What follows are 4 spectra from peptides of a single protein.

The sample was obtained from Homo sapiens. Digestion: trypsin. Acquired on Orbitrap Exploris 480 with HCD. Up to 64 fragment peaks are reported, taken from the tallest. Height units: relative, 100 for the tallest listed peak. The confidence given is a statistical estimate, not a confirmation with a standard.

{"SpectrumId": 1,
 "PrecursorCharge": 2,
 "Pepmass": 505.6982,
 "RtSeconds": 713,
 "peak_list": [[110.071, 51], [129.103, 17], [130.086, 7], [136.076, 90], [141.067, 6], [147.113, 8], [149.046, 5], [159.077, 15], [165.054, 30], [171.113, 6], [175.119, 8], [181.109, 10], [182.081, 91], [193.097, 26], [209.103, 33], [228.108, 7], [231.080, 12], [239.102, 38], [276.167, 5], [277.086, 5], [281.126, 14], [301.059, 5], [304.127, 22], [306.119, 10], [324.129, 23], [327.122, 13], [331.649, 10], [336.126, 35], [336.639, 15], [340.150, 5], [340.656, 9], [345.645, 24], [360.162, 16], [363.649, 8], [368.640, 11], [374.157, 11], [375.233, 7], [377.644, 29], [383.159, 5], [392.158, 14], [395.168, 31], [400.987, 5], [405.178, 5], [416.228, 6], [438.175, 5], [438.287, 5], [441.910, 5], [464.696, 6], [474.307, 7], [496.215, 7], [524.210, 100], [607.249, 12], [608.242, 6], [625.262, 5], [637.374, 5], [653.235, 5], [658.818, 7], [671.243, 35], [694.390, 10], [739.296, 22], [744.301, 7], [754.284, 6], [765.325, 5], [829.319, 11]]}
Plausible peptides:
#1 HADAEM(+15.99)TGY, probability 99%
Labelled peaks:
ion	m/z
y1	182.08
y2	239.10
y3	340.15
b2	209.10
b3	324.13
b4	395.17
b5	524.21
b6	671.24
b6^2	336.13
b8	829.32
b3-H2O	306.12
b6-CH4SO	607.25
b6-H2O	653.24
b6-H2O^2	327.12
b7-H2O	754.28
b7-H2O^2	377.64
a2	181.11
a5	496.22
TG-H2O internal	141.07
TG internal	159.08
EM(+15.99) internal	277.09
Imm-H	110.07
Imm-Y	136.08

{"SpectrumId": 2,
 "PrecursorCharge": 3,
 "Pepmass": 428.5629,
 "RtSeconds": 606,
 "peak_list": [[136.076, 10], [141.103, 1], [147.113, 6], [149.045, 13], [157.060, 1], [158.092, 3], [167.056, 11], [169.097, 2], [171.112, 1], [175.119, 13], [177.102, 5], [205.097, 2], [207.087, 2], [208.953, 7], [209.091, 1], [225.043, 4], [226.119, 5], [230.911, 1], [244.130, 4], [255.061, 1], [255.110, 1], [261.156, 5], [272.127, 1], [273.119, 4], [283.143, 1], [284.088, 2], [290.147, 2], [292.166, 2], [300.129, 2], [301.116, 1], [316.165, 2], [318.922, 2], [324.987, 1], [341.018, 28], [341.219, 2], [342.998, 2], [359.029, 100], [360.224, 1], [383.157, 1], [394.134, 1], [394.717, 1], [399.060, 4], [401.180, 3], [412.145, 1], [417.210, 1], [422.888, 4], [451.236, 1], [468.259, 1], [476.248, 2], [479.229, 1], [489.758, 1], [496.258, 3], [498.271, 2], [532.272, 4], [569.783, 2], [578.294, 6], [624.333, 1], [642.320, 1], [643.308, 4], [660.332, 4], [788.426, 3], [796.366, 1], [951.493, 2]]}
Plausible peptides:
#1 KGFYKQD(+57.02)VNK, probability 90%
Labelled peaks:
ion	m/z
y1	147.11
y2	261.16
y3	360.22
y4	532.27
y5	660.33
y6	788.43
y6^2	394.72
y7	951.49
y7^2	476.25
y9^2	578.29
b4	496.26
y2-NH3	244.13
y5-H2O	642.32
y5-NH3	643.31
y9-NH3^2	569.78
b2-NH3	169.10
b3-NH3	316.17
b3-H2O^2	158.09
b4-NH3	479.23
a4	468.26
prec-NH3^3	422.89
Imm-Y	136.08

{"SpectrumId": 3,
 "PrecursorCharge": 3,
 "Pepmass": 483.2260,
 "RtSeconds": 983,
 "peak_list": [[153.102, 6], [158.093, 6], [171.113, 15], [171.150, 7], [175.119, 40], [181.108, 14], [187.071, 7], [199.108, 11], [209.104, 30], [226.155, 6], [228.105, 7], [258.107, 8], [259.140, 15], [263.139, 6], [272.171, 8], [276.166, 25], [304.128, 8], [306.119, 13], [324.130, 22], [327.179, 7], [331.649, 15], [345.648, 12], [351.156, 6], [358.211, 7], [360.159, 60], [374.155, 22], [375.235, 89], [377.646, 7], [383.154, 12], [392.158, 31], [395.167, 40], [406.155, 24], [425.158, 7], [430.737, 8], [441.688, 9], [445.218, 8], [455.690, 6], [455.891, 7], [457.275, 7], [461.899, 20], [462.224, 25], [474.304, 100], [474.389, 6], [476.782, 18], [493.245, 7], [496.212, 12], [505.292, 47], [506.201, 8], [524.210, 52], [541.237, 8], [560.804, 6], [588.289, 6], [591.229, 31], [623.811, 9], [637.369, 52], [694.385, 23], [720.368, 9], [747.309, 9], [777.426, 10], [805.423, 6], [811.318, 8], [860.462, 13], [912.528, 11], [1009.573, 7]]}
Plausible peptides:
#1 HADAEM(+15.99)T(-18.01)GYVVTR, probability 90%
Labelled peaks:
ion	m/z
y1	175.12
y2	276.17
y3	375.24
y4	474.30
y5	637.37
y6	694.39
y7	777.43
b2	209.10
b3	324.13
b4	395.17
b5	524.21
b7^2	377.65
b8^2	406.16
y1-NH3	158.09
y2-NH3	259.14
y3-NH3	358.21
y4-NH3	457.28
y8-CH4SO	860.46
b3-H2O	306.12
b5-H2O	506.20
b8-CH4SO	747.31
a2	181.11
a5	496.21
AD internal	187.07
ADA internal	258.11
YV internal	263.14
T(-18.01)GY internal	304.13

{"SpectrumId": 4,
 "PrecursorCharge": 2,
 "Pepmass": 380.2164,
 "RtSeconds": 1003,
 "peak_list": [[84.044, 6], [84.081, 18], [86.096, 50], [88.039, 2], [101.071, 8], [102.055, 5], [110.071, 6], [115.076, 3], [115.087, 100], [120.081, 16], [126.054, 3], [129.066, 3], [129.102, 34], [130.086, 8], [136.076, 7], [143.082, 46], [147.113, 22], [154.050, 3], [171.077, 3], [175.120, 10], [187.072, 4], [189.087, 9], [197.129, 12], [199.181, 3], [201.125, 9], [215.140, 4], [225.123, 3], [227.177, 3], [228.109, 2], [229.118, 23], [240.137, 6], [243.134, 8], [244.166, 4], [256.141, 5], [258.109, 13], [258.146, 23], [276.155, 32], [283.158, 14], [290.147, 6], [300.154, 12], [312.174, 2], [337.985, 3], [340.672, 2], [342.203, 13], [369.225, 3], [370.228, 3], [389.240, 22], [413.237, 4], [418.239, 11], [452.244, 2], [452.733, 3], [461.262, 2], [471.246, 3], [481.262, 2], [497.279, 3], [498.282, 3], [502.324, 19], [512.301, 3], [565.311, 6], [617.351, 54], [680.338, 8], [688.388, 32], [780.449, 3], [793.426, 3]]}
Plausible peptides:
#1 AADLLEK, probability 99%
Labelled peaks:
ion	m/z
y1	147.11
y2	276.16
y3	389.24
y4	502.32
y5	617.35
y6	688.39
b2	143.08
b3	258.11
y1-H2O	129.10
y1-NH3	130.09
y2-H2O	258.15
a2	115.09
AD internal	187.07
LL-CO internal	199.18
DL-CO internal	201.13
LE-CO internal	215.14
LE-H2O internal	225.12
LL internal	227.18
DL internal	229.12
LE internal	243.13
ADL internal	300.15
DLL internal	342.20
ADLL internal	413.24
DLLE internal	471.25
Imm-E-H2O	84.04
Imm-K-NH3	84.08
Imm-L/I	86.10
Imm-D	88.04
Imm-E	102.06

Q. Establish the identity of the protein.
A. Mitogen-activated protein kinase 13 (MAPK13, O15264).

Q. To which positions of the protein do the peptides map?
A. KGFYKQDVNK (7-16), HADAEMTGY (174-182), HADAEMTGYVVTR (174-186), AADLLEK (281-287).

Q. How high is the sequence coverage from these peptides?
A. Covered: 30 of 365 residues = 8%.